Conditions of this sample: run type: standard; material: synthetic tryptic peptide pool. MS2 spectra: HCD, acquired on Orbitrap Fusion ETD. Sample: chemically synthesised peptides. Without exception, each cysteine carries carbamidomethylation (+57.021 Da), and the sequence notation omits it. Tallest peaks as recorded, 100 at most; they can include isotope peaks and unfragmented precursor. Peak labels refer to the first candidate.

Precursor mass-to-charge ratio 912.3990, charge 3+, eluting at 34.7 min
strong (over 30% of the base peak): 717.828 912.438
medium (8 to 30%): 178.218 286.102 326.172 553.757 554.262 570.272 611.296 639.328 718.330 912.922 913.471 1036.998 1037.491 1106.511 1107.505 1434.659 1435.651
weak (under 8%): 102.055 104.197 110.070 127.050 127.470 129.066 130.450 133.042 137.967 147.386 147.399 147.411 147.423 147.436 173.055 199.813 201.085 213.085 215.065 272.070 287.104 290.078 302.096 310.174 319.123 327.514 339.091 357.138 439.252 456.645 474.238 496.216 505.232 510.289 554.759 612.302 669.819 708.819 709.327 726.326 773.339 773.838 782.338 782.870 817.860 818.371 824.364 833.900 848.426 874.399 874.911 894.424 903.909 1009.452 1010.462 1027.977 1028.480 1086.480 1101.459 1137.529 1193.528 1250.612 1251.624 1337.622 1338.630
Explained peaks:
  102.055 E immonium
  110.070 H immonium
  133.042 C(cam) immonium
  173.055 b2
  201.085 int. AE
  213.085 int. PD
  272.070 int. EC-H2O
  290.078 int. EC
  302.096 b3
  326.172 int. PDL
  439.252 int. PDLL
  474.238 y4
  496.216 y8-H2O++
  505.232 y8++
  510.289 int. PDLLA
  553.757 y9++
  554.262 y9++ isotope
  554.759 y9++ 2nd isotope
  611.296 y5
  612.302 y5 isotope
  639.328 int. PDLLAE
  708.819 y13-H2O++
  709.327 y13-H2O++ isotope
  717.828 y13++
  718.330 y13++ isotope
  726.326 y6
  773.339 y14-H2O++
  773.838 y14-H2O++ isotope
  782.338 y14++
  817.860 y15++
  818.371 y15++ isotope
  874.399 y16++
  874.911 y16++ isotope
  1009.452 y8
  1010.462 y8 isotope
  1027.977 y19-H2O++
  1028.480 y19-H2O++ isotope
  1036.998 y19++
  1037.491 y19++ isotope
  1101.459 b10
  1106.511 y9
  1107.505 y9 isotope
  1137.529 y21++
  1193.528 y10
  1434.659 y13
  1435.651 y13 isotope
Putative peptide: GDECSNPDLLAEPGSSPPWDHGNQR
Estimated confidence: high
Modified residues: only the fixed ones | Chemical formula: C113H167N35O43S | Precursor mass error: +2.7 ppm | Share of listed intensity explained: 61% | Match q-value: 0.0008 | Neutral mass: 2734.175 Da